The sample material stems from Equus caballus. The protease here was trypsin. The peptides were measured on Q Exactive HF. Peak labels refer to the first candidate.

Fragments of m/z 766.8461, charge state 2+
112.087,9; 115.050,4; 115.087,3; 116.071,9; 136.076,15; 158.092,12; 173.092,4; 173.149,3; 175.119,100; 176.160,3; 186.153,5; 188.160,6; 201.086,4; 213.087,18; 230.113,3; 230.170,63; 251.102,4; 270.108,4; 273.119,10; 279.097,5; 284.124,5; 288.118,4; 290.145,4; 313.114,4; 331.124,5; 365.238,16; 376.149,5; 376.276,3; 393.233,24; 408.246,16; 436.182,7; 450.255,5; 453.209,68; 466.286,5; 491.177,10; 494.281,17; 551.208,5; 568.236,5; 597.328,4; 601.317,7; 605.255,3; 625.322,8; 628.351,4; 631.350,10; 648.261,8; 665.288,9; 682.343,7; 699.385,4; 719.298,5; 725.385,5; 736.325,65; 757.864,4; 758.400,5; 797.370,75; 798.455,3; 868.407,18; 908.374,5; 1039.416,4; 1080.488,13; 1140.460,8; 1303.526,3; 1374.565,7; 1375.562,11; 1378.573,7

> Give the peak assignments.
| m/z | ion |
|---|---|
| 175.119 | y1 +R |
| 290.145 | y2 +D |
| 453.209 | y3 +Y |
| 568.236 | y4 +D |
| 665.288 | y5 +P |
| 736.325 | y6 +A |
| 908.374 | y8 +GD |
| 1039.416 | y9 +M |
| 1140.460 | y10 +T |
| 393.233 | b1 +[TMT6plex]-Y |
| 494.281 | b2 +T |
| 625.322 | b3 +M |
| 682.343 | b4 +G |
| 797.370 | b5 +D |
| 868.407 | b6 +A |
| 1080.488 | b8 +PD |
| 158.092 | y1-NH3 |
| 273.119 | y2-NH3 |
| 436.182 | y3-NH3 |
| 551.208 | y4-NH3 |
| 648.261 | y5-NH3 |
| 719.298 | y6-NH3 |
| 365.238 | a1 |
| 466.286 | a2 |
| 597.328 | a3 |
| 213.087 | int. PD |
| 251.102 | int. DY-CO |
| 279.097 | int. DY |
| 284.124 | int. DAP |
| 376.149 | int. PDY |
| 491.177 | int. PDYD |
| 112.087 | immonium R-NH3 |
| 136.076 | immonium Y |
| 230.170 | intact tag |

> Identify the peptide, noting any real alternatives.
[TMT6plex]-YTMGDAPDYDR
Confidence in the match: high

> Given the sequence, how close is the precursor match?
Theoretical m/z = 766.8481, thus error = -2.6 ppm.

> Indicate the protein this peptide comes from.
Glutathione S-transferase (A0A3Q2I9R9), residues 33 to 43 (other genes whose proteins hold it: 5).